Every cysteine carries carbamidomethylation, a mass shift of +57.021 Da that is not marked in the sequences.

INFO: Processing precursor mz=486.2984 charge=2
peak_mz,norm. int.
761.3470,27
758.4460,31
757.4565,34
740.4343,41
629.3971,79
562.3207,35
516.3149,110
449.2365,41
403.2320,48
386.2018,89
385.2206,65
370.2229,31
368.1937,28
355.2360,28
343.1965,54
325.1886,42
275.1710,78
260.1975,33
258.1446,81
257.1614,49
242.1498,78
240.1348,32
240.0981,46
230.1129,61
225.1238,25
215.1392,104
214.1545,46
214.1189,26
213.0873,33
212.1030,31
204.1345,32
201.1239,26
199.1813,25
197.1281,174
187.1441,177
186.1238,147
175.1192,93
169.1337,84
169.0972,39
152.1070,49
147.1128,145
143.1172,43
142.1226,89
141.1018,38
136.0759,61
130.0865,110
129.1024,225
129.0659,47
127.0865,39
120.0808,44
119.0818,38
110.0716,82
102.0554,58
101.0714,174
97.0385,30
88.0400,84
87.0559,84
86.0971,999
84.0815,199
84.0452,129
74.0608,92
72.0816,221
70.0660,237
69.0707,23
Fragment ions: 86.10: imm(L/I); 129.10: y(1)-18; 84.08: imm(K-17); 187.14: a(2); 101.07: imm(Q); 197.13: b(2)-18; 147.11: y(1); 84.05: imm(Q-17); 130.09: y(1)-17; 516.31: y(4); 215.14: b(2); 74.06: imm(T); 386.20: y(3)-17; 258.14: y(2)-17; 629.40: y(5); 242.15: QI internal; 275.17: y(2); 385.22: y(3)-18; 230.11: TQ internal; 343.20: b(3); 257.16: y(2)-18; 403.23: y(3); 214.15: QI-28 internal; 325.19: b(3)-18; 740.43: y(6)-17; 757.46: y(6); 212.10: TQ-18 internal; 355.24: QII internal
Possible peptides:
1. LTQIIQQK (99%)
Share of listed intensity explained: 63%
Bond coverage: 6 of 7
Source protein: Thyroid receptor-interacting protein 11 (TRIP11, Q15643)
Species: Homo sapiens
Measured neutral mass: 970.582 Da
Order not fixed by the main ion series: L1-T2

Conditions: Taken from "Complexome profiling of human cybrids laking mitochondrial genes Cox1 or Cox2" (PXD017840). The sample originates from Homo sapiens. Sample details: run type: fraction series; strain: 143B osteosarcoma-derived cybrid; genotype: lacking mitochondrial MT-CO2 (Cox2); extract: blue-native gel slice, in-gel tryptic digest; fraction: 37. Enzyme: trypsin. Fragment spectra were generated by HCD and measured on Q Exactive.